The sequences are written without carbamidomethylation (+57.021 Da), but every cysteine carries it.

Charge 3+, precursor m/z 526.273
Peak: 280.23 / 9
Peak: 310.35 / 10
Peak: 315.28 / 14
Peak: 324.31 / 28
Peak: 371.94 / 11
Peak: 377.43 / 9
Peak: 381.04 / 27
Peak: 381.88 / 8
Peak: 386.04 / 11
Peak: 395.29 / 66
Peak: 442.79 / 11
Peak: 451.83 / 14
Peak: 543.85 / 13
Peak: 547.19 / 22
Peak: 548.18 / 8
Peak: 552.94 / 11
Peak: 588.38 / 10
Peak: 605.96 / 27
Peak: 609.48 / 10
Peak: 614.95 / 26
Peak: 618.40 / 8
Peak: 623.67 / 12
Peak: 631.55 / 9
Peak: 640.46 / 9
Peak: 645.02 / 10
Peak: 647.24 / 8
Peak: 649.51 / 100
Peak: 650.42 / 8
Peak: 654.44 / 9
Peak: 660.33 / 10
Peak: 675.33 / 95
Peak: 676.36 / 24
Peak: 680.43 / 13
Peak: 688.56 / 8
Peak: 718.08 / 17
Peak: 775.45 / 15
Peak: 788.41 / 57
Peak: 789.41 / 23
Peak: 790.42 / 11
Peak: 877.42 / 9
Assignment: AAHSSTPHLGESAIAK, very high
Elemental formula: C67H109N21O23 | Monoisotopic mass: 1575.8005 Da | Share of listed intensity explained: 52% | Cleavages seen: 9 of 15 | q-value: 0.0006 | Measured neutral mass: 1575.797 Da | Order taken from the database: S5-H8, E11-S12, A15-K16
Fragment matches:
| m/z | ion |
|---|---|
| 280.23 | b3 |
| 451.83 | b9++ |
| 588.38 | b12++ |
| 605.96 | y12++ |
| 614.95 | b13-H2O++ |
| 618.40 | y6 |
| 623.67 | b13++ |
| 649.51 | y13++ |
| 675.33 | y7 |
| 676.36 | y7 isotope |
| 680.43 | b14++ |
| 718.08 | y14++ |
| 788.41 | y8 |

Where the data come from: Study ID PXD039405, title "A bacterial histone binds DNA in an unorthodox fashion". Sample conditions: organism: Bdellovibrio bacteriovorus; material: cells; extract: sucrose gradient top fraction (soluble cytosolic proteins); method: LTQ Orbitrap Velos, CID, 120 min stepped gradient. The proteins were cleaved with trypsin. Fragmentation technique: CID. Fragments were measured at unit resolution, so match them within 0.5 m/z.